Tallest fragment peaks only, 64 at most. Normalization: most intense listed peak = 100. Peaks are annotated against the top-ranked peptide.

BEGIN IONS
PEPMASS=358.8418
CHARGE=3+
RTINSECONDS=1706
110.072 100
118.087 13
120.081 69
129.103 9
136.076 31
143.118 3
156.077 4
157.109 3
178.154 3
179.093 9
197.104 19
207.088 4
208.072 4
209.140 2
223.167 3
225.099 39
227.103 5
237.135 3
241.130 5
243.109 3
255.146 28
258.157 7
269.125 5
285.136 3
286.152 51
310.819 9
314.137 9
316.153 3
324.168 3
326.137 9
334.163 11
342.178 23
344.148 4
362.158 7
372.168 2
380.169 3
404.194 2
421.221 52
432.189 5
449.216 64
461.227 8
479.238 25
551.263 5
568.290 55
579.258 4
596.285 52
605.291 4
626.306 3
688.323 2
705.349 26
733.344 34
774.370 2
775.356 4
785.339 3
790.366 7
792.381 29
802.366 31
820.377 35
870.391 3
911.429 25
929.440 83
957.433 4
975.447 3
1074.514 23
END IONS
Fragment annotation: 110.07 -> Imm-H, 118.09 -> y(1), 120.08 -> Imm-F, 136.08 -> Imm-Y, 197.10 -> int. HS-28, 207.09 -> int. HS-18, 225.10 -> int. HS, 237.14 -> y(2)-18, 255.15 -> y(2), 258.16 -> a(2), 269.13 -> b(2)-17, 285.14 -> int. FH, 286.15 -> b(2), 324.17 -> y(3)-18, 342.18 -> y(3), 344.15 -> int. HSH-18, 362.16 -> int. HSH, 372.17 -> int. FHS, 421.22 -> a(3), 432.19 -> b(3)-17, 449.22 -> b(3), 461.23 -> y(4)-18, 479.24 -> y(4), 568.29 -> a(4), 579.26 -> b(4)-17, 596.29 -> b(4), 626.31 -> y(5), 705.35 -> a(5), 733.34 -> b(5), 792.38 -> a(6), 802.37 -> b(6)-18, 820.38 -> b(6), 929.44 -> a(7), 957.43 -> b(7), 1074.51 -> precursor
Proposed sequence: REYFHSHV
ID confidence: 0.99
Modifications: none | Chemical formula: C49H67N15O13 | Theoretical neutral mass: 1073.5043 Da | Precursor error: -0.7 ppm | Share of listed intensity explained: 86% | Cleavages seen: 6 of 7 | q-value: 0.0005 | Organism: Homo sapiens | Residues whose order the peaks leave open: R1-E2

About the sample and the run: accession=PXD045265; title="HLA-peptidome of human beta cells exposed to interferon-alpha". Origin (species): Homo sapiens. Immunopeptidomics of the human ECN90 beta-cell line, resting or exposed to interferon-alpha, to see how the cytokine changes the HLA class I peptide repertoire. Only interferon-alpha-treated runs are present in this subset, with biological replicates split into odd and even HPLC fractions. HLA-I immunoprecipitation with W6/32 antibody, peptides eluted in 10% acetic acid, fractionated by RP-HPLC (odd/even pools), analysed on Ultimate 3000 RSLCnano with Fusion Lumos, C18 column, DDA, label-free. Sample conditions: strain: ECN90 beta-cell line; material: pancreatic beta cells; treatment: interferon-alpha; fraction: odd HPLC fractions pool. No protease was added before measurement.